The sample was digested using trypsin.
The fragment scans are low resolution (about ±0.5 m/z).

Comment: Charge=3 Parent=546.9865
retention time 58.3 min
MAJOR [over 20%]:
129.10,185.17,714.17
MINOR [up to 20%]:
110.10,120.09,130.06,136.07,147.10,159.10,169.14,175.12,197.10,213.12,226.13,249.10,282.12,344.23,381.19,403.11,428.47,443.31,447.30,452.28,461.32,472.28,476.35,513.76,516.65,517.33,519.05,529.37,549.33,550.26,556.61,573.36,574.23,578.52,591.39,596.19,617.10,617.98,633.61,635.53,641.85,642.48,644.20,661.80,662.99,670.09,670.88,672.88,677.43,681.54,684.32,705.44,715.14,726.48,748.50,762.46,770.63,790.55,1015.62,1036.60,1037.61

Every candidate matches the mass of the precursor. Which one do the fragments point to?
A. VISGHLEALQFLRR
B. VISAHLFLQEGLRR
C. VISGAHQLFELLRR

Chosen: A (VISGHLEALQFLRR). For the b and y ions, the match counts are 10 for A, 5 for B and 7 for C.

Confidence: very strong
Peak identities: 110.10 Imm-H | 120.09 Imm-F | 175.12 y1+ | 185.17 a2+ | 213.12 b2+ | 476.35 b5-H2O+ or y12+++ | 573.36 y9++ or y4-H2O+ | 591.39 y4+ | 641.85 y10++ | 714.17 y12++ | 770.63 y13++